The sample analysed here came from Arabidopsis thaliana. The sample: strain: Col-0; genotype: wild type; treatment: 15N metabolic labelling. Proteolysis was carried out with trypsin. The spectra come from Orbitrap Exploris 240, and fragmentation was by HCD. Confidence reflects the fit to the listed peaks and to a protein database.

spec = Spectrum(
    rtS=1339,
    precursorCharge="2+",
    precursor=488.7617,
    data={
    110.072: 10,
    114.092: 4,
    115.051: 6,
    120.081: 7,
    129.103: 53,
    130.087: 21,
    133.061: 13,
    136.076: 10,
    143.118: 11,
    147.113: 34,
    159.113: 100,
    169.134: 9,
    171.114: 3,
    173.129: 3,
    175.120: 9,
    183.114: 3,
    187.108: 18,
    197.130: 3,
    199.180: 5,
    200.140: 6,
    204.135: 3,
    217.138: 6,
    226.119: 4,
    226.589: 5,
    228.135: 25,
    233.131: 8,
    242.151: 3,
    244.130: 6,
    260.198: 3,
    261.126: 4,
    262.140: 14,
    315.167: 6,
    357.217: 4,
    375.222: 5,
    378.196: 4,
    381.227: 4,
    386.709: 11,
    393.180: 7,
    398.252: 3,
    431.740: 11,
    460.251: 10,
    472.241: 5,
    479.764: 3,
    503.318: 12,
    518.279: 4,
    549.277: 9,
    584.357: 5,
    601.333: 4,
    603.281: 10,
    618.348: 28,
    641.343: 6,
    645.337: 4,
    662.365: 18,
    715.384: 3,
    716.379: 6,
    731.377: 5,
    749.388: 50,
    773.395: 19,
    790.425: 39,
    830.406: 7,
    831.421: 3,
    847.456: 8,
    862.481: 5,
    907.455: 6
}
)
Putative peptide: GGLMDKLDK
ID confidence: 99%
Calculated monoisotopic mass: 975.5059 Da
Explained intensity: 42%
Bonds covered: 8 of 8
Specificity: one end was not made by the enzyme
Residues the ladder does not order: none
Fragment ions:
* 129.10 = y1-H2O
* 749.39 = y6
* 147.11 = y1
* 618.35 = y5
* 228.14 = b3
* 130.09 = y1-NH3
* 262.14 = y2
* 503.32 = y4
* 431.74 = y7++
* 460.25 = y8++
* 830.41 = b8
* 115.05 = b2
* 200.14 = a3
* 244.13 = y2-H2O
* 375.22 = y3
* 862.48 = y7
* 731.38 = y6-H2O
* 472.24 = internal DKLD
* 357.22 = y3-H2O
* 715.38 = b7